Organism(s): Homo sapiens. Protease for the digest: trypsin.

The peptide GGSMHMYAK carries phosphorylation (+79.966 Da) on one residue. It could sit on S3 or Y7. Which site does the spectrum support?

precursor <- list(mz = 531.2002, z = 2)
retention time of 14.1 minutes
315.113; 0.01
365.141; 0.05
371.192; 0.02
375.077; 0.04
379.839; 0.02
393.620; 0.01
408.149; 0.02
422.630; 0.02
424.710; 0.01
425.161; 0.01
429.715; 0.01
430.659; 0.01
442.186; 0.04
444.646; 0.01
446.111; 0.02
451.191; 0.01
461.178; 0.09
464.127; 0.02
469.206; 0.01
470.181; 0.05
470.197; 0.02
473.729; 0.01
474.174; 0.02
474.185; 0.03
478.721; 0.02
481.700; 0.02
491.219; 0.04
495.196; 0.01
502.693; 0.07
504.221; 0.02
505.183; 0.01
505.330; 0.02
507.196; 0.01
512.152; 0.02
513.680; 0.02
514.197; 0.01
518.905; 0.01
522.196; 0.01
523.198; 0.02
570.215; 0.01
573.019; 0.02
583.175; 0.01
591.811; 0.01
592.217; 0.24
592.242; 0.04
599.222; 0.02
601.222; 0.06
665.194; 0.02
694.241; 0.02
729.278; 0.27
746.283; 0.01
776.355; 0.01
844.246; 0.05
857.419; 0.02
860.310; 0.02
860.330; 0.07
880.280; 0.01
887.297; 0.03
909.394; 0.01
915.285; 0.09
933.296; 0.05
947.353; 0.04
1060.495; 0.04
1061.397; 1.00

y3 at 461.178, y4 at 592.217 and y5 at 729.278 will fit Y7 but will not fit S3. Y7 is the site: GGSMHMY(ph)AK.

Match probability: 0.99
Explained peaks: 1061.397 parent, 729.278 y5, 592.217 y4, 461.178 y3, 915.285 b8, 502.693 y8 2+, 601.222 b6, 365.141 y5 2+, 470.181 b5, 844.246 b7, 442.186 a5, 947.353 y7, 887.297 a8, 446.111 MY(ph)A internal, 474.174 y7 2+, 422.630 b7 2+, 860.310 y6, 430.659 y6 2+, 583.175 HMY(ph)A internal, 315.113 b4-H2O, 522.196 parent-H2O 2+